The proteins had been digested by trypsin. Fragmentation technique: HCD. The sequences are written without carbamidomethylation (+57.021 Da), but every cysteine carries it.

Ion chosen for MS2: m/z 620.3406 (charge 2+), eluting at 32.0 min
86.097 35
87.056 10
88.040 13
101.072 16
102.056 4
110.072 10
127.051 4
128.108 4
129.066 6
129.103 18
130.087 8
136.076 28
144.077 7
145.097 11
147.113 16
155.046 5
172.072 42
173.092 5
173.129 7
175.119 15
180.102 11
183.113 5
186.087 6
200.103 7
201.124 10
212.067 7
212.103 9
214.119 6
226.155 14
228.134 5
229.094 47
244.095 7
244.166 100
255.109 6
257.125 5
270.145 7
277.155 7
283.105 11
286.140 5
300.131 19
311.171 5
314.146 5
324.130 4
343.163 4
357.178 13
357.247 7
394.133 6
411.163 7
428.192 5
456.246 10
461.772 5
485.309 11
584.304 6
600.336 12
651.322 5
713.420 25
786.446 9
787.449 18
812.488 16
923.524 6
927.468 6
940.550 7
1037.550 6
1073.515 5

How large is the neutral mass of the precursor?
The m/z less the proton mass (1.00728), all multiplied by 2, is 1238.667 Da.

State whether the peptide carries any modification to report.
None.

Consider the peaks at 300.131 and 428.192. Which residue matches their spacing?
It works out to 128.061, which fits glutamine (Q) (residue mass 128.059).

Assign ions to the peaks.
147.113 y1 +K, 244.166 y2 +P, 357.247 y3 +I, 485.309 y5 +GA, 600.336 y6 +D, 713.420 y7 +I, 812.488 y8 +V, 940.550 y9 +Q, 172.072 b2 +NG, 229.094 b3 +G, 300.131 b4 +A, 428.192 b5 +Q, 129.103 y1-H2O, 130.087 y1-NH3, 226.155 y2-H2O, 923.524 y9-NH3, 461.772 y9-H2O++, 155.046 b2-NH3, 212.067 b3-NH3, 283.105 b4-NH3, 411.163 b5-NH3, 87.056 a1, 144.077 a2, 129.066 int GA, 186.087 int GGA, 200.103 int AQ, 228.134 int QV, 244.095 int DGA, 257.125 int GAQ, 286.140 int IDG, 314.146 int GGAQ, 357.178 int IDGA, 456.246 int QVID, 86.097 immonium L/I, 88.040 immonium D, 101.072 immonium Q

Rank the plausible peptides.
NGGAQVIDGAIPK
Match probability: 99%

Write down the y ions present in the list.
y1, y2, y3, y5, y6, y7, y8 and y9.